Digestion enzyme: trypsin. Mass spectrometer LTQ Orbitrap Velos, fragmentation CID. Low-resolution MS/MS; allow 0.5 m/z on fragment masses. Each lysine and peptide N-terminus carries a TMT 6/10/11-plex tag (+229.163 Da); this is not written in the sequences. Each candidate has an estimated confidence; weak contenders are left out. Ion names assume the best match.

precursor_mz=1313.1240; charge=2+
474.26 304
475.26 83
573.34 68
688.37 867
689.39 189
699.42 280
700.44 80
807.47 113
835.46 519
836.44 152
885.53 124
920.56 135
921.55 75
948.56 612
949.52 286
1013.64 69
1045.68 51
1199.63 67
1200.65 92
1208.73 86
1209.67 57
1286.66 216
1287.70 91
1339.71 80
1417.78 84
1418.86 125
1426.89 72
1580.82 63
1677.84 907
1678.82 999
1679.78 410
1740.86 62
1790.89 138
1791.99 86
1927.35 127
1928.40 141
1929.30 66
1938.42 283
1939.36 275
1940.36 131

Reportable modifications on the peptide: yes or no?
Negative.

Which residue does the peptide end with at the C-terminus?
R, arginine.

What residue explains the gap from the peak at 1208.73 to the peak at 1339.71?
The step is 130.98; methionine (M) has residue mass 131.04 and matches it.

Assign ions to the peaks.
474.26 b2 or y4
573.34 b3
688.37 b4
689.39 b4 isotope
699.42 y6
700.44 y6 isotope
807.47 a5
835.46 b5
836.44 b5 isotope
885.53 y8
920.56 a6
948.56 b6
949.52 b6 isotope
1013.64 y9
1045.68 b7
1199.63 y10
1208.73 b8
1209.67 b8 isotope
1286.66 y11
1287.70 y11 isotope
1339.71 b9
1417.78 y12
1426.89 b10
1580.82 y13
1677.84 y14
1678.82 y14 isotope
1740.86 b12
1790.89 y15
1791.99 y15 isotope

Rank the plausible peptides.
EDVDFLPYMSWQGEPQEAVR
Confidence: near certain

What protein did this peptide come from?
Protein mono-ADP-ribosyltransferase PARP4 (PARP4, Q9UKK3), residues 1201 to 1220.

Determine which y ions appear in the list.
y6, y8, y9, y10, y11, y12, y13, y14 and y15.

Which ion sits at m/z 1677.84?
m/z 1677.84 = y14; the last 14 residues (PYMSWQGEPQEAVR), charge 1+.